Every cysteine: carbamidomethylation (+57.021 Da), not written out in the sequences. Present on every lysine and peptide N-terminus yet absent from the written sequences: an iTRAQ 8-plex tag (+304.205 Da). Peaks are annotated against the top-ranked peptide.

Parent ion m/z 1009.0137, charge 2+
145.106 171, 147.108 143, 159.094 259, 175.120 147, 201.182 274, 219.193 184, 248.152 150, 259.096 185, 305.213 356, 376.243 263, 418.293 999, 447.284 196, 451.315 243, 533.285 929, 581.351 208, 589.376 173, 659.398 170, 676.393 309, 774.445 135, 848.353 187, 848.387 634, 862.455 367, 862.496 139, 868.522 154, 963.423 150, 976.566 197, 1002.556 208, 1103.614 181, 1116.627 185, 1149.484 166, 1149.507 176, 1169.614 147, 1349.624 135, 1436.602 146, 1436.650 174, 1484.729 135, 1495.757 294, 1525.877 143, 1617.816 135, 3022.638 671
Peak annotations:
  175.120 y(1)+
  533.285 y(4)+
  848.387 y(7)+
  963.423 y(8)+
  1149.507 y(9)+
  1349.624 y(11)+
  1436.650 y(12)+
  418.293 b(1)+
  581.351 b(2)+
  868.522 b(5)+
  1169.614 b(7)+
  1484.729 b(10)+
  159.094 immonium W
  305.213 intact tag
What it could be:
* IYSSLWDAEDWATR: 0.99
Mods: only the fixed ones
Chemical formula: C85[13C]7H133N22[15N]O28
Calculated mass: 2015.9896 Da
Mass error: +11.5 ppm
Residues the ladder does not order: S4-L5, A8-D10, W11-T13

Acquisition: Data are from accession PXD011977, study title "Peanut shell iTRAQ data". The sample under study is from Arachis hypogaea. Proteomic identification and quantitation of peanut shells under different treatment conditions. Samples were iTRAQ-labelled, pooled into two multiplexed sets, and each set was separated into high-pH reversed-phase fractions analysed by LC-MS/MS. Conditions of this sample: run type: fraction series; material: shell; extract: high-pH reversed-phase peptide fraction; itraq channels: mixed treatment conditions. Protein cleavage by trypsin. Data acquired on TripleTOF 5600.